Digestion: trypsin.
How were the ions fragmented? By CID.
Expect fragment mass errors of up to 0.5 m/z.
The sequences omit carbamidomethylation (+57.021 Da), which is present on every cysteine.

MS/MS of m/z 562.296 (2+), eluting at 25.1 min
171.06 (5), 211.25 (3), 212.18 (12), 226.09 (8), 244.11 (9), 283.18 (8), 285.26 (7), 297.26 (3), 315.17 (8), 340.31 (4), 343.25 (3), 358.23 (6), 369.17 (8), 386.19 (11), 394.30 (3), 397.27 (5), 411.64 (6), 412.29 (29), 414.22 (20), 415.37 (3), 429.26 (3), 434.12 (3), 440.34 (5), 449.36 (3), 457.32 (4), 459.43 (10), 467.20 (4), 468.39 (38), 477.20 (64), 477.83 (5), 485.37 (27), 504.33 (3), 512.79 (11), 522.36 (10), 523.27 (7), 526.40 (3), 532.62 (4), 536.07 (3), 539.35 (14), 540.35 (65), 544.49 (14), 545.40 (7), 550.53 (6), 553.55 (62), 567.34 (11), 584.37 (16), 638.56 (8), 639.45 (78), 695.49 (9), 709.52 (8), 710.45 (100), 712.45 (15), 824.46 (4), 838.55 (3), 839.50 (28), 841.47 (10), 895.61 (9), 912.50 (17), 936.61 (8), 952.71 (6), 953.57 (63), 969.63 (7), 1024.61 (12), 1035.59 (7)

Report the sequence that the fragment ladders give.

The precursor ion (m/z 562.296, charge 2+) has a neutral mass of 1122.577 Da.

y series | from C-terminus | start H2O + H+ (19.018):
y? 212.18: +193.16 = residues left unassigned
y? 283.18: +71.00 = A
y? 412.29: +129.11 = E
y? 540.35: +128.06 = K/Q
y? 639.45: +99.10 = V
y? 710.45: +71.00 = A
y? 839.50: +129.05 = E
y? 953.57: +114.07 = N
y? 1024.61: +71.04 = A
Step from the final y ion to the whole peptide (MH+): 98.97 = V

Reading the b ions from the N-terminus, with a proton (1.007) as the start:
b2 171.06: +170.05 = a gap that may be A + V, or G + L/I (this step gives no order)
b3 285.26: +114.20 = N
b4 414.22: +128.96 = E
b5 485.37: +71.15 = A
b6 584.37: +99.00 = V
b7 712.45: +128.08 = K/Q
b8 841.47: +129.02 = E
b9 912.50: +71.03 = A
b10 969.63: +57.13 = G
(MH+ - H2O) less the final b ion: 135.94 = residues left unassigned

Together the steps give VANEAV(K/Q)EAG(135.94 Da), with each open stretch written as its mass.

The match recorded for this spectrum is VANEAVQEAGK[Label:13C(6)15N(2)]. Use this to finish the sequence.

K[Label:13C(6)15N(2)] weighs 136.109, for the gap of 135.94.
The peptide's calculated mass is 1122.576 Da.

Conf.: very strong, 99%
Ions assigned: 212.18 (y2) | 283.18 (y3) | 412.29 (y4) | 540.35 (y5) | 639.45 (y6) | 710.45 (y7) | 839.50 (y8) | 953.57 (y9) | 477.20 (y9++) | 1024.61 (y10) | 512.79 (y10++) | 171.06 (b2) | 285.26 (b3) | 414.22 (b4) | 485.37 (b5) | 584.37 (b6) | 712.45 (b7) | 841.47 (b8) | 912.50 (b9) | 969.63 (b10) | 394.30 (y4-H2O) | 522.36 (y5-H2O) | 936.61 (y9-NH3) | 397.27 (b4-NH3) | 467.20 (b5-H2O) | 567.34 (b6-NH3) | 695.49 (b7-NH3) | 824.46 (b8-NH3) | 386.19 (a4) | 457.32 (a5) | 468.39 (y9-H2O++ or b5-NH3) | 553.55 (precursor-H2O++) | 415.37 (b4 isotope)